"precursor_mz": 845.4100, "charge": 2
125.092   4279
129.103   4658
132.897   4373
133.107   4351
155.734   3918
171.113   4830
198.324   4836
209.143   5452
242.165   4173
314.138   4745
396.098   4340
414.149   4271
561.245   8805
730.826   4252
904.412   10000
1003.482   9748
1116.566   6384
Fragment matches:
561.245  y4
904.412  y7
1003.482  y8
1116.566  y9
Ranked matches:
1. SNSGEVIVTLEPC[Carbamidomethyl]ER - 0.90
Mods: carbamidomethylation on C13; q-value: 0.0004; Precursor neutral mass: 1688.805 Da

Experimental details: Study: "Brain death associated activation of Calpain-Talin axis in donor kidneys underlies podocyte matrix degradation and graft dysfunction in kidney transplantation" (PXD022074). The sample under study is from Homo sapiens. Sample details: run type: fraction series; material: kidney cortex biopsy, pooled; fraction: gel slice 05. Peptides were produced with trypsin as the protease. MS/MS acquired on Q Exactive HF.